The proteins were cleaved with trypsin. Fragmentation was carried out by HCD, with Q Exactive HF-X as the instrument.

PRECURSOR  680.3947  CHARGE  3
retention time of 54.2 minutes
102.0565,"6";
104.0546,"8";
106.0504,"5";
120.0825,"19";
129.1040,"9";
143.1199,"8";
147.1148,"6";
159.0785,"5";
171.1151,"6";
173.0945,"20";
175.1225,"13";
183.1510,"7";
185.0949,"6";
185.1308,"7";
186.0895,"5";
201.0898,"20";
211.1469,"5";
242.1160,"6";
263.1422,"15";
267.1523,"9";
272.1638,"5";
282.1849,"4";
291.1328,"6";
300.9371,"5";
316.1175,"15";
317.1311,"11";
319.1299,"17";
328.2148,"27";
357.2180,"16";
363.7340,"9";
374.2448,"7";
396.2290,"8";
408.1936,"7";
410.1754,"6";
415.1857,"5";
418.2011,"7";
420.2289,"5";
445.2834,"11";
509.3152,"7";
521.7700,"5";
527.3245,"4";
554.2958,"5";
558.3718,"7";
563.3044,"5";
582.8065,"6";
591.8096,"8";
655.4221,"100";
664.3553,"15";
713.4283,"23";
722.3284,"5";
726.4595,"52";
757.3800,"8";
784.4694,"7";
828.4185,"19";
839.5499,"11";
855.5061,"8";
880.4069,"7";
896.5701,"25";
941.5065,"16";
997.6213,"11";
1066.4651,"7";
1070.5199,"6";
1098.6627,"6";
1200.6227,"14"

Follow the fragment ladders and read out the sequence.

Converting the precursor at m/z 680.3947 (3+) to neutral mass gives 2038.162 Da.

y-ion ladder, read starting at the C-terminus, from H2O plus a proton (19.018):
y1 147.1148: +128.0970 = K
y3 374.2448: +227.1300 = a gap that could be A + R, or L/I + N, or Q + V
y4 445.2834: +71.0386 = A
y5 558.3718: +113.0884 = L/I
y6 655.4221: +97.0503 = P
y7 726.4595: +71.0374 = A
y8 839.5499: +113.0904 = L/I
y9 896.5701: +57.0202 = G
y10 997.6213: +101.0512 = T
y11 1098.6627: +101.0414 = T
How far from the last y ion to MH+? 940.51 = an unassigned stretch

Stepping through the b ions from the N-terminus, beginning from a proton (1.007):
b2 201.0898: +200.0825 = a gap that could be A + E
b3 316.1175: +115.0277 = D
b4 415.1857: +99.0682 = V
b 757.3800: +342.1943 = a gap that could be R + W
b 828.4185: +71.0385 = A
b 941.5065: +113.0880 = L/I
b 1200.6227: +259.1162 = a gap that could be C + R, or K + M, or M + Q

What the steps support is {200.0825}DV{342.1943}ALTTGLAPLA{227.1300}K; they leave the rest open. Each L may be isoleucine.

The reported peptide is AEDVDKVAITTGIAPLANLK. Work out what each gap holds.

200.0825 Da is AE, whose residues add up to 200.080.
342.1943 Da is DKV, whose residues add up to 342.190.
227.1300 Da is NL, whose residues add up to 227.127.
Its calculated mass is 2038.131 Da, and the precursor gives 2038.162.

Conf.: 99%
Peak labels:
147.11 y1
374.24 y3
445.28 y4
558.37 y5
655.42 y6
328.21 y6 2+
726.46 y7
363.73 y7 2+
839.55 y8
896.57 y9
997.62 y10
1098.66 y11
201.09 b2
316.12 b3
415.19 b4
757.38 b7
828.42 b8
941.51 b9
1200.62 b12
129.10 y1-H2O
357.22 y3-NH3
563.30 b11-H2O 2+
591.81 b12-H2O 2+
173.09 a2
143.12 int VA-CO
159.08 int TG
171.12 int VA
183.15 int PL-CO
185.13 int AI
186.09 int AN
211.15 int PL
272.16 int TGI
282.18 int IAP
396.23 int PLAN
509.32 int PLANL
102.06 immonium E